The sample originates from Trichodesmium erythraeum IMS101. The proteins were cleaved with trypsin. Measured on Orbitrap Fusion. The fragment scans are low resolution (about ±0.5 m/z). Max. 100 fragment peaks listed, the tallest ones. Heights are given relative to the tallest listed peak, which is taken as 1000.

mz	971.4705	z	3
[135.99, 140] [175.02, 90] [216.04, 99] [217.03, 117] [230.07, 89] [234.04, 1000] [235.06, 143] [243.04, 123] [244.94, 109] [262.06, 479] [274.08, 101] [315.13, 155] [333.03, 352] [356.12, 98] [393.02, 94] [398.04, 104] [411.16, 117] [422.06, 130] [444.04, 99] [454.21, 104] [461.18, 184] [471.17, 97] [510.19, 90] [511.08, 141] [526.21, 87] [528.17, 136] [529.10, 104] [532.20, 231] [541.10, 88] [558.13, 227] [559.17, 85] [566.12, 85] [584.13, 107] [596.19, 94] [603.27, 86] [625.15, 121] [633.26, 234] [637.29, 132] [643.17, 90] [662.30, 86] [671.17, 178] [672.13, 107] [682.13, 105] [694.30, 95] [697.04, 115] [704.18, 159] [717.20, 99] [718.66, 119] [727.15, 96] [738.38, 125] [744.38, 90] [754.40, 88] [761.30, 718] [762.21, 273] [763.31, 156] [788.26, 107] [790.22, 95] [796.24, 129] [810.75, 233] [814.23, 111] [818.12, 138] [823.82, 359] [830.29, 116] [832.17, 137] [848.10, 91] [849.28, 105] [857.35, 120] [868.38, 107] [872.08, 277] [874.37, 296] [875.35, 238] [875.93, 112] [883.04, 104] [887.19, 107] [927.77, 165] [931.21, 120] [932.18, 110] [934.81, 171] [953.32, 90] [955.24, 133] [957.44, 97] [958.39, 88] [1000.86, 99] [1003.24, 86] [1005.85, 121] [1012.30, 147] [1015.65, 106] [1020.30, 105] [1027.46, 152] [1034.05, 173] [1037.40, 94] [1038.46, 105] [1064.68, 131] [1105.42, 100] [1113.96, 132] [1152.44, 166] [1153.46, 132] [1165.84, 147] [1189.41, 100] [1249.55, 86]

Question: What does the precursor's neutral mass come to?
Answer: That works out to 2911.390 Da: (m/z − 1.00728) × 3.

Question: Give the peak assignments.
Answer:
Imm-Y 135.99
y2-H2O 216.04
y2-NH3 217.03
y2 234.04
b2 262.06
b3 333.03
y4 461.18
y5 532.20
b5-NH3 558.13
b5-NH3 M+1 559.17
y6 633.26
b6-NH3 671.17
y8 761.30
y8 M+1 762.21
b14²⁺ 823.82
y9 or b7 874.37
y17²⁺ 934.81
y10 1037.40
y11 1152.44
y11 M+1 1153.46
y12-NH3 1249.55

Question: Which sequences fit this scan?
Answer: NFANQLWAVHSNTYNDYLGATANISK
Confidence: 99%

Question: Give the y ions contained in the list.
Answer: y2, y4, y5, y6, y8, y10, y11 and y17.

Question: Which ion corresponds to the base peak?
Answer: At m/z 234.04: y2, corresponding to the last 2 residues (SK), charge 1+.

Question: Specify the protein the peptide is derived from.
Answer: Taurine dioxygenase (Tery_3110, Q10ZT1), residues 160 to 185.

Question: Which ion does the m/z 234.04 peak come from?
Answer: mz=234.04; ion=y2; description=the last 2 residues (SK), charge 1+